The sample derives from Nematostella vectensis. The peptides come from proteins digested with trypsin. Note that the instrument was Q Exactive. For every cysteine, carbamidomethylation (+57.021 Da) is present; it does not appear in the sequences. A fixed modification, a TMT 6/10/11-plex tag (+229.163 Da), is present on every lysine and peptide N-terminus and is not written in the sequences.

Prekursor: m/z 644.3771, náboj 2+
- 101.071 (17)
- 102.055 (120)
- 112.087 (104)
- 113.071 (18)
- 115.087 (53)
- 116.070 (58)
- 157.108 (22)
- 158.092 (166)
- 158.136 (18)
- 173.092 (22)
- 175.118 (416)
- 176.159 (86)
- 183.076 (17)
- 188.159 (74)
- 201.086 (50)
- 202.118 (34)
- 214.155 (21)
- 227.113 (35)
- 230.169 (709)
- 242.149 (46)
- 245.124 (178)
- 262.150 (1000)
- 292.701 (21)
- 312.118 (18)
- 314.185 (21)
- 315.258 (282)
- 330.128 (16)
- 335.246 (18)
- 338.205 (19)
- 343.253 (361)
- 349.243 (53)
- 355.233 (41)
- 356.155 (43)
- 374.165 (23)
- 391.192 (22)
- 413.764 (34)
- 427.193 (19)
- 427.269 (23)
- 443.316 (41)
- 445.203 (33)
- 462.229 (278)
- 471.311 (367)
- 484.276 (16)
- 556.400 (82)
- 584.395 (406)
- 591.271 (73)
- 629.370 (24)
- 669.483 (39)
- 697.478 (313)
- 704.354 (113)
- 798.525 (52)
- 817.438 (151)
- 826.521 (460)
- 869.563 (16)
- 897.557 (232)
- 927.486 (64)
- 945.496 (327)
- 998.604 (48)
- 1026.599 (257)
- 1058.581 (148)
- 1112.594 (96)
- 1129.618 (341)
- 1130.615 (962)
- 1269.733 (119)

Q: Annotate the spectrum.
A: y1 +R 175.12, y2 +S 262.15, y3 +E 391.19, y4 +A 462.23, y5 +E 591.27, y6 +I 704.35, y7 +L 817.44, y8 +Q 945.50, b1 +I 343.25, b2 +Q 471.31, b3 +L 584.40, b4 +I 697.48, b5 +E 826.52, b6 +A 897.56, b7 +E 1026.60, y1-H2O 157.11, y1-NH3 158.09, y2-NH3 245.12, y3-NH3 374.17, y4-NH3 445.20, y8-H2O 927.49, a1 315.26, a2 443.32, a3 556.40, a4 669.48, a5 798.53, a6 869.56, a7 998.60, int EA-CO 173.09, int EA-H2O 183.08, int EA 201.09, int QL-CO 214.16, int QL 242.15, int EAE-H2O 312.12, int EAE 330.13, int QLI 355.23, int QLIE 484.28, immonium Q 101.07, immonium E 102.06, immonium R-NH3 112.09, whole tag 230.17

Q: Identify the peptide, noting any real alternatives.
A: IQLIEAESR
Probability correct: 99%

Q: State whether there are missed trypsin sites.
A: No, none.

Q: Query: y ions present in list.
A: y1, y2, y3, y4, y5, y6, y7 and y8.

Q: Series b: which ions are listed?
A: b1, b2, b3, b4, b5, b6 and b7.